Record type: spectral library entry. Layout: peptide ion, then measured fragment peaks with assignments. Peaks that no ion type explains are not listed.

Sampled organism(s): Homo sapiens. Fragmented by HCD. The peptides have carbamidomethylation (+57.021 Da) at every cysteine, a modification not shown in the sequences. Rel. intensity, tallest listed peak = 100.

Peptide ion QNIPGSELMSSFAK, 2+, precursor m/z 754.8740
120.081 [12] "Imm-F"
129.102 [23] "y(1)-H2O"
130.086 [6] "y(1)-NH3"
147.112 [10] "y(1)"
155.081 [5] "internal PG"
200.139 [4] "y(2)-H2O"
201.123 [6] "y(2)-NH3"
218.149 [5] "y(2)"
225.098 [36] "b(2)-H2O"
226.082 [22] "b(2)-NH3"
242.112 [4] "internal PGS"
243.108 [82] "b(2)"
328.196 [6] "a(3)"
338.181 [23] "b(3)-H2O"
356.191 [32] "b(3)"
371.154 [7] "internal PGSE"
452.251 [5] "y(4)"
484.237 [6] "internal PGSEL"
539.283 [9] "y(5)"
577.280 [32] "y(11) 2+"
633.819 [4] "y(12) 2+"
670.320 [9] "y(6)"
745.867 [13] "precursor-H2O 2+"
746.368 [13] "precursor-H2O 2+ 13C"
912.445 [5] "y(8)"
999.471 [5] "y(9)"
1056.499 [11] "y(10)"
1153.552 [100] "y(11)"
Certainty: confident

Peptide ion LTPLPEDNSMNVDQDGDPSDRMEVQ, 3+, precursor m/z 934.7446
211.143 [12] "internal PL"
215.138 [7] "b(2)"
244.092 [10] "internal DQ"
246.144 [18] "y(2)"
294.180 [16] "b(3)-H2O"
312.190 [8] "b(3)"
342.130 [11] "internal PED"
397.279 [11] "a(4)"
425.274 [11] "b(4)"
437.237 [4] "internal PLPE"
481.222 [25] "y(8) 2+"
552.262 [4] "internal PLPED"
662.326 [4] "y(5)"
716.303 [21] "internal PSDRME"
777.353 [4] "y(6)"
864.379 [8] "y(7)"
961.437 [100] "y(8)"
967.465 [3] "b(9)"
1076.459 [4] "y(9)"
1098.511 [9] "b(10)"
1116.449 [8] "y(10)-NH3"
1133.485 [19] "y(10)"
1189.472 [4] "y(21) 2+"
1212.548 [9] "b(11)"
1248.505 [9] "y(11)"
1426.646 [4] "b(13)"
1491.589 [7] "y(13)"
1492.603 [10] "y(13) 13C"
Certainty: confident

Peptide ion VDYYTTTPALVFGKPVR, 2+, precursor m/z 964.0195
136.075 [27] "Imm-Y"
157.133 [4] "internal AL-CO"
169.133 [2] "internal PV-CO"
175.119 [4] "y(1)"
185.128 [5] "internal AL"
197.128 [2] "internal PV"
215.102 [5] "b(2)"
279.097 [2] "internal DY"
299.137 [4] "internal YY-CO"
327.133 [5] "internal YY"
371.238 [12] "y(3)"
378.164 [19] "b(3)"
513.232 [5] "a(4)"
541.227 [2] "b(4)"
542.334 [4] "y(10) 2+"
556.354 [6] "y(5)"
624.262 [5] "b(5)-H2O"
642.274 [5] "b(5)"
693.910 [5] "y(13) 2+"
703.426 [13] "y(6)"
725.310 [5] "b(6)-H2O"
802.495 [8] "y(7)"
826.355 [6] "b(7)-H2O"
856.965 [2] "y(15) 2+"
915.578 [4] "y(8)"
986.619 [4] "y(9)"
1083.665 [100] "y(10)"
1184.717 [22] "y(11)"
1285.758 [25] "y(12)"
1386.809 [26] "y(13)"
1549.864 [4] "y(14)"
1550.871 [6] "y(14) 13C"
Certainty: confident

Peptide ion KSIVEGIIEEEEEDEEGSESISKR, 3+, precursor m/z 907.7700
173.128 [43] "internal SI-CO"
175.119 [29] "y(1)"
201.123 [46] "internal SI"
216.134 [9] "b(2)"
229.118 [14] "internal VE"
231.097 [17] "internal EE-CO"
241.082 [24] "internal EE-H2O"
259.092 [25] "internal EE"
286.140 [15] "internal VEG"
388.134 [14] "internal EEE"
390.245 [40] "y(3)"
428.286 [27] "b(4)"
432.232 [21] "y(8) 2+"
496.754 [17] "y(9) 2+"
557.334 [25] "b(5)"
561.277 [25] "y(10) 2+"
590.364 [47] "y(5)"
618.791 [20] "y(11) 2+"
683.314 [19] "y(12) 2+"
719.404 [22] "y(6)"
727.432 [49] "b(7)"
747.833 [15] "y(13) 2+"
806.440 [34] "y(7)"
840.517 [46] "b(8)"
863.457 [100] "y(8)"
876.873 [15] "y(15) 2+"
877.383 [17] "y(15) 2+ 13C"
901.763 [34] "precursor-H2O 3+"
902.101 [68] "precursor-NH3 3+"
941.397 [27] "y(16) 2+"
969.566 [27] "b(9)"
992.498 [53] "y(9)"
997.936 [35] "y(17) 2+"
1082.989 [42] "y(19) 2+"
1098.604 [21] "b(10)"
1121.544 [26] "y(10)"
1139.007 [20] "y(20)-NH3 2+"
1147.519 [57] "y(20) 2+"
1197.045 [24] "y(21) 2+"
1197.545 [50] "y(21) 2+ 13C"
1227.649 [24] "b(11)"
1236.571 [36] "y(11)"
1253.596 [32] "y(22) 2+"
1297.103 [57] "y(23) 2+"
1365.614 [28] "y(12)"
Certainty: confident

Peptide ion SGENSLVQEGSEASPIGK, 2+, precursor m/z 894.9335
129.102 [40] "y(1)-H2O"
130.086 [17] "y(1)-NH3"
147.112 [32] "y(1)"
187.070 [14] "internal GE"
201.123 [17] "internal SL"
204.133 [37] "y(2)"
274.103 [21] "b(3)"
315.164 [14] "internal NSL"
388.144 [20] "b(4)"
414.270 [100] "y(4)"
475.178 [18] "b(5)"
501.299 [32] "y(5)"
570.252 [27] "b(6)-H2O"
571.239 [19] "b(6)-NH3"
572.339 [20] "y(6)"
588.258 [25] "b(6)"
669.322 [18] "b(7)-H2O"
670.309 [21] "b(7)-NH3"
687.330 [15] "b(7)"
701.378 [15] "y(7)"
845.433 [68] "y(9)"
974.477 [55] "y(10)"
1084.523 [13] "y(11)-H2O"
1085.508 [46] "y(11)-NH3"
1102.534 [68] "y(11)"
1201.600 [76] "y(12)"
1314.680 [23] "y(13)"
1401.714 [16] "y(14)"
Certainty: confident